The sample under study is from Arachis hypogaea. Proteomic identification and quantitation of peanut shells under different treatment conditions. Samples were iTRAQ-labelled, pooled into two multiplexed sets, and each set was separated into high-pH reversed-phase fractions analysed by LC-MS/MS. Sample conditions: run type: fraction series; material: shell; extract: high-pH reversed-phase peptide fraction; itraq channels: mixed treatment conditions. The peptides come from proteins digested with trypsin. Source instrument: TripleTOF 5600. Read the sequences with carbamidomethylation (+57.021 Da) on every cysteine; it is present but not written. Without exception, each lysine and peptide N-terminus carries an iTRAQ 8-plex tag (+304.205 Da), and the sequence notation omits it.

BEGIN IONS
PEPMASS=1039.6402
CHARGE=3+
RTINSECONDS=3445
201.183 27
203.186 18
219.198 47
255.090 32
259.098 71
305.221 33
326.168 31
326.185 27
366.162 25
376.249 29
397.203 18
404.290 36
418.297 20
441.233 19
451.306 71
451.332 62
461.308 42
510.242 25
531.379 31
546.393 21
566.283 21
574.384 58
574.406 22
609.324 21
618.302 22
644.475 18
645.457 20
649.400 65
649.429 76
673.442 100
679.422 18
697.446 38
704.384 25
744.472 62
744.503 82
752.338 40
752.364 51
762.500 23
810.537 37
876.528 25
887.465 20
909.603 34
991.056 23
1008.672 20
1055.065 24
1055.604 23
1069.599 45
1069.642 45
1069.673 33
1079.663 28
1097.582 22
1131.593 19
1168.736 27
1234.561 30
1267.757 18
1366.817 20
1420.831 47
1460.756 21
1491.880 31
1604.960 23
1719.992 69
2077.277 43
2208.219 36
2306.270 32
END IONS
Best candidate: KLNDLLDALDFNQVVIFVK (probable, 95%)
Modifications: only the fixed ones | Calculated mass: 3115.8413 Da | Cleavages seen: 11 of 18
Assigned peaks: {"y1": 451.306, "y3": 697.446, "y4": 810.537, "y5": 909.603, "y6": 1008.672, "b4": 1079.663, "b7": 1420.831, "b8": 1491.880, "b9": 1604.960, "b10": 1719.992, "b12++": 991.056, "b13++": 1055.065, "b14": 2208.219}